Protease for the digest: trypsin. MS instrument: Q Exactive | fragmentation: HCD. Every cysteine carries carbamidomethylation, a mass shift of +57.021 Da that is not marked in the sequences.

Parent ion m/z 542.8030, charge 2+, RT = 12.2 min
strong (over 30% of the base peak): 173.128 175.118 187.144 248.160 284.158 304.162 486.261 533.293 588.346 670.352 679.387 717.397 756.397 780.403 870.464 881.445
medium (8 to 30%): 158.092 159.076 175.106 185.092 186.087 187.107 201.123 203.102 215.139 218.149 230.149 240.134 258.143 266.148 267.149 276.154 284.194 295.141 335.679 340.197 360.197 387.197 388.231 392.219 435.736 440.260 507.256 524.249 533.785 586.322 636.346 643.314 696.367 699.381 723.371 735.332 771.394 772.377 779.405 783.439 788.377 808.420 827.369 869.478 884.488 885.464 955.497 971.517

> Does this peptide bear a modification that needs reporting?
None.

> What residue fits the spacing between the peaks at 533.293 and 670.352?
Measured gap 137.059 versus residue mass 137.059: a match to histidine (H).

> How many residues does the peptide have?
The peptide has 10 residues.

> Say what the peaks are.
276.154 y2+
533.293 y5+
267.149 y5++
670.352 y6+
335.679 y6++
783.439 y7+
392.219 y7++
870.464 y8+
435.736 y8++
971.517 y9+
486.261 y9++
215.139 b2+
696.367 b7+
258.143 y2-H2O+
284.158 b3-H2O+
187.144 a2+

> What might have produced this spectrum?
LTSLHGSIEK, 99%

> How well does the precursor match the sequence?
Expected m/z 542.8035; deviation -0.9 ppm.

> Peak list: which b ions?
b2 and b7.

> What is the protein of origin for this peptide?
Sucrose synthase (LOC104246100, A0A1U7YLM4, Nicotiana sylvestris), residues 543 to 552 (other genes whose proteins hold it: 2).